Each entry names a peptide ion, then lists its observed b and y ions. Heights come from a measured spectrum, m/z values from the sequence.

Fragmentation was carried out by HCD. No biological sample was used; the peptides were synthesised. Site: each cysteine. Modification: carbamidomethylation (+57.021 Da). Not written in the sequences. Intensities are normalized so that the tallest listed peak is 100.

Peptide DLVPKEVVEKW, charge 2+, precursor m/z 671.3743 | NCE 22
[205.097,12] [y1]
[229.118,62] [b2]
[328.187,37] [b3]
[333.192,14] [y2]
[462.235,7] [y3]
[507.785,86] [y8++]
[553.334,9] [b5]
[557.319,25] [y9++]
[561.303,4] [y4]
[569.329,10] [b10++]
[613.861,17] [y10++]
[660.372,4] [y5]
[682.377,25] [b6]
[781.445,6] [b7]
[789.414,3] [y6]
[880.514,9] [b8]
[917.509,2] [y7]
[1009.556,24] [b9]
[1014.562,100] [y8]
[1113.630,5] [y9]
[1137.651,16] [b10]

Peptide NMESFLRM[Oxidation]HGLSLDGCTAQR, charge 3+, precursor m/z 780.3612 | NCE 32
[175.119,29] [y1]
[246.091,49] [b2]
[375.133,20] [b3]
[581.760,8] [b9++]
[610.271,34] [b10++]
[657.815,8] [y12++]
[666.813,20] [b11++]
[692.314,100] [y6]
[710.329,7] [b12++]
[807.341,80] [y7]
[809.383,19] [y14++]
[824.385,8] [b14++]
[920.425,31] [y8]
[982.975,38] [y17++]
[1007.457,84] [y9]
[1025.454,8] [b8]
[1047.496,49] [y18++]
[1120.542,21] [y10]
[1177.563,27] [y11]

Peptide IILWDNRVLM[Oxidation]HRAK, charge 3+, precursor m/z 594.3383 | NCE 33
[147.113,15] [y1]
[218.150,3] [y2]
[227.175,32] [b2]
[340.259,3] [b3]
[511.310,2] [y4]
[570.825,24] [y9++]
[628.338,17] [y10++]
[658.345,2] [y5]
[721.378,52] [y11++]
[777.920,100] [y12++]
[834.462,17] [y13++]

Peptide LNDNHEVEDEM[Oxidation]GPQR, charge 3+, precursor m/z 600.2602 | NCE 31
[175.119,19] [y1]
[200.619,6] [y3++]
[228.134,14] [b2]
[229.130,2] [y4++]
[302.647,11] [y5++]
[303.178,5] [y2]
[343.161,2] [b3]
[362.156,8] [b6++]
[400.230,27] [y3]
[457.252,100] [y4]
[533.725,10] [b9++]
[594.263,8] [b5]
[598.247,6] [b10++]
[604.287,39] [y5]
[671.788,13] [y11++]
[723.306,21] [b6]
[728.810,8] [y12++]
[733.330,16] [y6]
[786.323,14] [y13++]
[822.374,18] [b7]
[843.345,41] [y14++]
[848.357,23] [y7]
[951.417,14] [b8]
[977.399,18] [y8]
[1066.444,22] [b9]
[1076.468,10] [y9]
[1195.486,12] [b10]
[1205.510,7] [y10]

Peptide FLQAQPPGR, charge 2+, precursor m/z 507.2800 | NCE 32
[175.119,3] [y1]
[213.627,7] [y4++]
[232.140,2] [y2]
[261.160,16] [b2]
[329.193,8] [y3]
[377.204,2] [y7++]
[389.218,16] [b3]
[426.246,100] [y4]
[433.746,1] [y8++]
[460.255,7] [b4]
[554.305,22] [y5]
[588.314,2] [b5]
[625.342,61] [y6]
[753.400,59] [y7]
[866.484,3] [y8]

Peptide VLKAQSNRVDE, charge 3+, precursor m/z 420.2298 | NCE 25
[148.060,5] [y1]
[213.160,4] [b2]
[263.087,4] [y2]
[270.679,1] [b5++]
[314.195,1] [b6++]
[341.255,1] [b3]
[360.170,1] [y6++]
[362.156,1] [y3]
[371.216,2] [b7++]
[412.292,1] [b4]
[449.267,4] [b8++]
[498.801,1] [b9++]
[518.257,2] [y4]
[523.765,57] [y9++]
[540.350,1] [b5]
[556.315,7] [b10++]
[580.307,100] [y10++]
[627.382,1] [b6]
[632.300,3] [y5]
[719.332,6] [y6]
[847.390,3] [y7]
[897.526,1] [b8]
[918.428,12] [y8]
[1046.522,1] [y9]

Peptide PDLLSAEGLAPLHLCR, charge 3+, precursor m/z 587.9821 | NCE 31
[175.119,29] [y1]
[213.087,58] [b2]
[293.150,9] [y4++]
[326.171,60] [b3]
[335.150,8] [y2]
[398.218,41] [y6++]
[433.737,20] [y7++]
[439.255,12] [b4]
[448.234,18] [y3]
[518.790,12] [y9++]
[526.287,7] [b5]
[583.311,19] [y10++]
[585.293,24] [y4]
[618.830,22] [y11++]
[662.346,56] [y12++]
[698.377,11] [y5]
[718.888,36] [y13++]
[775.430,26] [y14++]
[783.388,22] [b8]
[795.429,100] [y6]
[866.466,38] [y7]
[1036.572,14] [y9]

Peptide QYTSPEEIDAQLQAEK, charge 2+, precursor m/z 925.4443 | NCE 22
[147.113,8] [y1]
[276.155,8] [y2]
[292.129,46] [b2]
[347.193,23] [y3]
[393.177,23] [b3]
[475.251,18] [y4]
[480.209,29] [b4]
[577.262,1] [b5]
[588.335,18] [y5]
[685.844,93] [y12++]
[706.304,4] [b6]
[716.394,12] [y6]
[729.360,28] [y13++]
[779.883,19] [y14++]
[787.431,17] [y7]
[835.347,7] [b7]
[861.415,8] [y15++]
[902.458,57] [y8]
[948.431,9] [b8]
[1015.542,33] [y9]
[1063.458,4] [b9]
[1134.495,4] [b10]
[1144.584,16] [y10]
[1262.554,4] [b11]
[1273.627,6] [y11]
[1370.680,100] [y12]
[1375.638,5] [b12]
[1457.712,30] [y13]
[1503.696,5] [b13]
[1558.760,37] [y14]
[1703.776,3] [b15]

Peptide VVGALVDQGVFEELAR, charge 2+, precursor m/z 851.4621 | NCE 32
[175.119,8] [y1]
[199.144,17] [b2]
[246.156,5] [y2]
[256.166,33] [b3]
[327.203,30] [b4]
[359.240,6] [y3]
[440.287,29] [b5]
[488.283,9] [y4]
[539.355,5] [b6]
[617.325,9] [y5]
[654.382,2] [b7]
[764.394,28] [y6]
[782.441,1] [b8]
[801.928,1] [y15++]
[839.462,2] [b9]
[863.462,10] [y7]
[920.484,46] [y8]
[938.531,1] [b10]
[1048.542,37] [y9]
[1163.569,100] [y10]
[1262.638,66] [y11]
[1375.722,30] [y12]
[1446.759,3] [y13]
[1503.780,25] [y14]

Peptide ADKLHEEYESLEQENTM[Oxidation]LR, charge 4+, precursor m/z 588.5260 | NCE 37
[175.119,56] [y1]
[187.071,22] [b2]
[268.647,9] [y4++]
[288.203,50] [y2]
[315.166,4] [b3]
[325.668,3] [y5++]
[347.680,7] [b6++]
[401.516,3] [b10+++]
[412.201,25] [b7++]
[428.250,16] [b4]
[435.238,35] [y3]
[454.219,6] [y7++]
[493.733,37] [b8++]
[536.286,62] [y4]
[558.254,46] [b9++]
[565.309,29] [b5]
[601.770,100] [b10++]
[650.329,90] [y5]
[658.312,21] [b11++]
[683.319,4] [y11++]
[694.352,19] [b6]
[722.833,11] [b12++]
[779.372,52] [y6]
[786.862,3] [b13++]
[823.394,33] [b7]
[907.430,21] [y7]
[986.458,26] [b8]
[1115.500,26] [b9]
[1202.532,35] [b10]
[1315.616,9] [b11]
[1444.659,4] [b12]